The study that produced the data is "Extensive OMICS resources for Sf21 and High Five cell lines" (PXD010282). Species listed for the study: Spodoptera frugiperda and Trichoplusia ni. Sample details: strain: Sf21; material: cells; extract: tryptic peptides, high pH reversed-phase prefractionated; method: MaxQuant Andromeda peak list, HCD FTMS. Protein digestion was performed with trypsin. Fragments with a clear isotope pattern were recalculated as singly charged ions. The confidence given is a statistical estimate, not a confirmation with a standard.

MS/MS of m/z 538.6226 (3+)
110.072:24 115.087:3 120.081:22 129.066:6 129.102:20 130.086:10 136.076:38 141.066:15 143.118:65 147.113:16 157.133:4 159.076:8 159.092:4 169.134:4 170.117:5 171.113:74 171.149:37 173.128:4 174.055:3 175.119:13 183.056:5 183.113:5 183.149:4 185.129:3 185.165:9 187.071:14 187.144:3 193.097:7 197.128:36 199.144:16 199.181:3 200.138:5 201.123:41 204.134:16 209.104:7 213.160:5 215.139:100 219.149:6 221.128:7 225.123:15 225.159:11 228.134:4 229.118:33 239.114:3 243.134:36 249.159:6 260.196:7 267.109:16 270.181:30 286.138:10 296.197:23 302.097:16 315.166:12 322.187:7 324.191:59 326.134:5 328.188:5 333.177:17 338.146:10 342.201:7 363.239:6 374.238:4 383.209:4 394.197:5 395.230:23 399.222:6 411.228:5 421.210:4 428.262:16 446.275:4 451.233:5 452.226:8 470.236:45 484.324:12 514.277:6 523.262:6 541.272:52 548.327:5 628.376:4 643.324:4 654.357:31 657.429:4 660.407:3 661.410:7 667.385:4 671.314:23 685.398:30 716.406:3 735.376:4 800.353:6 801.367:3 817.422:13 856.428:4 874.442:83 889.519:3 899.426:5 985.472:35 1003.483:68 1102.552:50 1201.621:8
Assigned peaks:
147.113  y1 +K
204.134  y2 +G
333.177  y3 +E
470.236  y4 +H
541.272  y5 +A
654.357  y6 +L
817.422  y7 +Y
874.442  y8 +G
1003.483  y9 +E
1102.552  y10 +V
1201.621  y11 +V
243.134  b2 +EL
342.201  b3 +V
129.102  y1-H2O
130.086  y1-NH3
315.166  y3-H2O
452.226  y4-H2O
523.262  y5-H2O
856.428  y8-H2O
985.472  y9-H2O
225.123  b2-H2O
324.191  b3-H2O
395.230  b4-H2O
215.139  a2
143.118  internal-VA-CO
157.133  internal-LA-CO
159.076  internal-EG-CO
171.113  internal-VA
171.149  internal-VV-CO
185.129  internal-LA
185.165  internal-LV-CO
187.071  internal-EG
199.144  internal-VV
201.123  internal-VE-CO
209.104  internal-AH
213.160  internal-LV
229.118  internal-VE
239.114  internal-HE-CO
267.109  internal-HE
270.181  internal-VAV
286.138  internal-VEG
322.187  internal-LAH
328.188  internal-VVE
338.146  internal-AHE
399.222  internal-AVVE
451.233  internal-LAHE
110.072  imm. H
136.076  imm. Y
Proposed sequence: ELVAVVEGYLAHEGK - confident, 99%
Molecular formula: C73H116N18O23
Calculated mass: 1612.8461 Da
Precursor error: -0.1 ppm
Share of listed intensity explained: 75%
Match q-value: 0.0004
Observed mass: 1612.846 Da
Order not shown by the fragments: E1-L2